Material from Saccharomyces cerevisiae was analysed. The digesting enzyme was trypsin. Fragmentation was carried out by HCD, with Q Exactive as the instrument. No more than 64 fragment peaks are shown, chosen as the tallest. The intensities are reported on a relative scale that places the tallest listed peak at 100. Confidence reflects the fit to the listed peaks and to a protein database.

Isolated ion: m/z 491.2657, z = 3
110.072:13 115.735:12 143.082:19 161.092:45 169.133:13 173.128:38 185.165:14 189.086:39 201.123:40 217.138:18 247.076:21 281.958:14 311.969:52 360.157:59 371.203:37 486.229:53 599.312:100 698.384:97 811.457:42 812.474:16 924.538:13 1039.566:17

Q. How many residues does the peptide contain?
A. Peptide length = 13 residues.

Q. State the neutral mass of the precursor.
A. Using (m/z − 1.00728) × 3, the mass is 1470.775 Da.

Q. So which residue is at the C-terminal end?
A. That is lysine (K).

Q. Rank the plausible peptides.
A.
1) TSLMDLLVIDSHK - high, 99%

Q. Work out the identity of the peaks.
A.
- 110.07: H immonium
- 161.09: a2
- 173.13: int SL-28
- 189.09: b2
- 201.12: int SL
- 247.08: int MD
- 360.16: int LMD
- 371.20: y3
- 486.23: y4
- 599.31: y5
- 698.38: y6
- 811.46: y7
- 924.54: y8
- 1039.57: y9